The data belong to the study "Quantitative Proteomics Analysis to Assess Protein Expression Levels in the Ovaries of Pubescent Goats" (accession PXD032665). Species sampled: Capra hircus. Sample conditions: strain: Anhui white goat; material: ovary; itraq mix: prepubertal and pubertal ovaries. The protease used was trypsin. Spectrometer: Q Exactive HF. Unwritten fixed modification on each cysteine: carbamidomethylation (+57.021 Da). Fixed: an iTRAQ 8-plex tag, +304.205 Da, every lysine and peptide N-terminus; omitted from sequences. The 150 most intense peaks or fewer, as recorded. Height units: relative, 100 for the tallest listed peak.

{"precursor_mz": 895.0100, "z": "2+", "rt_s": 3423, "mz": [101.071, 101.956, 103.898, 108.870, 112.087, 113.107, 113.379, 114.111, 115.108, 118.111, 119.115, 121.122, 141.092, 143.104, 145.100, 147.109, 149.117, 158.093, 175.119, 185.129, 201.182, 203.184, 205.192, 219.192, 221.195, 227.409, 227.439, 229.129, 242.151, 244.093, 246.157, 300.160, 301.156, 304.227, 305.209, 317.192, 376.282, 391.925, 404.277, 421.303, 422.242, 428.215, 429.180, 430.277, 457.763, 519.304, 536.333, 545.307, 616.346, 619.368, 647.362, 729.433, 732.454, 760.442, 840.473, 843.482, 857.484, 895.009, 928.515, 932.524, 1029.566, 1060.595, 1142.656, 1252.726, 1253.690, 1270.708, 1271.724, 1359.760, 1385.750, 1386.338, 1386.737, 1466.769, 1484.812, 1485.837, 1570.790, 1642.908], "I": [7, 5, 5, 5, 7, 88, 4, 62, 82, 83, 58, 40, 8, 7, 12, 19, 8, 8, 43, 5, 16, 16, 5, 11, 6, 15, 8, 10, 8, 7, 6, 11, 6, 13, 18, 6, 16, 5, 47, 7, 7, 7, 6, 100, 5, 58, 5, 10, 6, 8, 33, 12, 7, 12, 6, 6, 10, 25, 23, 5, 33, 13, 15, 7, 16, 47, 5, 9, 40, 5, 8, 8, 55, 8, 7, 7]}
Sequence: VDQLTAQLADLAAR
Confidence: 0.99
Modified residues: only the fixed ones
Monoisotopic mass: 1788.0048 Da
Error: +0.4 ppm
Intensity explained: 77%
Cleavages seen: 13 of 13
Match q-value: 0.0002
Precursor neutral mass: 1788.005 Da
Assignments: 175.119 y1, 246.157 y2, 317.192 y3, 430.277 y4, 545.307 y5, 616.346 y6, 729.433 y7, 857.484 y8, 928.515 y9, 1029.566 y10, 1142.656 y11, 1270.708 y12, 1385.750 y13, 404.277 b1, 519.304 b2, 647.362 b3, 760.442 b4, 932.524 b6, 1060.595 b7, 1359.760 b10, 158.093 y1-NH3, 229.129 y2-NH3, 840.473 y8-NH3, 1252.726 y12-H2O, 1253.690 y12-NH3, 843.482 b5-H2O, 376.282 a1, 619.368 a3, 732.454 a4, 895.009 parent^2, 185.129 int LA, 242.151 int QL, 244.093 int DQ, 428.215 int QLAD, 101.071 imm(Q), 112.087 imm(R-NH3), 113.107 reporter ion, 114.111 reporter ion, 115.108 reporter ion, 118.111 reporter ion, 119.115 reporter ion, 121.122 reporter ion